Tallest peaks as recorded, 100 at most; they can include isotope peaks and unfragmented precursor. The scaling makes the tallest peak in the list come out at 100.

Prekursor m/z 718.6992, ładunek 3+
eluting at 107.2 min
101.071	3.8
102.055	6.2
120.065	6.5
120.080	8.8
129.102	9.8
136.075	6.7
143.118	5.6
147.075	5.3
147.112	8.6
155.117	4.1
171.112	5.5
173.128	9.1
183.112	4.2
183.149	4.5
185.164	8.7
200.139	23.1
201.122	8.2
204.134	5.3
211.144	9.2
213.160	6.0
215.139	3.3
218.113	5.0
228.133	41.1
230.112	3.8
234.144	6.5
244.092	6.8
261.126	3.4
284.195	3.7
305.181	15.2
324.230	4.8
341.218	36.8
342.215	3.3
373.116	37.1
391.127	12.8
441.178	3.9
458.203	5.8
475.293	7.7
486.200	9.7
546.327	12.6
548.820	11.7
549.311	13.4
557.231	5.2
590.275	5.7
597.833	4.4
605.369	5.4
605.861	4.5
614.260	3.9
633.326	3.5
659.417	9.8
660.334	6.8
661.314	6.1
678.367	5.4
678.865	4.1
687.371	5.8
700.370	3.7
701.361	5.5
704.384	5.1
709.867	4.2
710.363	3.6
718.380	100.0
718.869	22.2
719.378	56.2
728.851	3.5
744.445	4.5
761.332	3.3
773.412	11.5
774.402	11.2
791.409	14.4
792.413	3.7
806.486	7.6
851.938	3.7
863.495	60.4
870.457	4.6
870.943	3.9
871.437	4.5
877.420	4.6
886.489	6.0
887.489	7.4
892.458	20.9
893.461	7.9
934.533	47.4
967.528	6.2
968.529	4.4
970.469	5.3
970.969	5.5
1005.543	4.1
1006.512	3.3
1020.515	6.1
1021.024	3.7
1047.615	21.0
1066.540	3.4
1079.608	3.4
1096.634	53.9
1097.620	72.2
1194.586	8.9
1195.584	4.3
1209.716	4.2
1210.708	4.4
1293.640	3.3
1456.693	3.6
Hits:
  IGLTYEAEASNLTSDEIISK - high
Calculated monoisotopic mass: 2153.0740 Da | Share of listed intensity explained: 10% | Backbone bonds with an ion: 9 of 19 | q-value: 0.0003 | Observed mass: 2153.076 Da | Residues whose order the peaks leave open: I1-G2, T4-E8, A9-N11, D15-I18
Peaks accounted for: y1 at 147.112, y2 at 234.144, y6 at 704.384, y7 at 791.409, y8 at 892.458, y9 at 1005.543, b2 at 171.112, b3 at 284.195, b8 at 877.420, y1-18 at 129.102, a2 at 143.118, immonium E at 102.055, immonium Y at 136.075, y7 13C at 792.413, y8 13C at 893.461
Likely interfering peptide: ENM(ox)LAGFIAGITGK, 2+, precursor 719.37. Ions: y2 at 204.134, b2 at 244.092, y3 at 305.181, b3 at 391.127, y9 at 863.495, y10 at 934.533, y11 at 1047.615

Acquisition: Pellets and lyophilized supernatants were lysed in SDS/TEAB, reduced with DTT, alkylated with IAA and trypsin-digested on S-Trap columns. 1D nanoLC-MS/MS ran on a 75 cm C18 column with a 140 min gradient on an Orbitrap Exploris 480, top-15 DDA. Digested with trypsin. Instrument: Orbitrap Exploris 480 (fragmentation by HCD).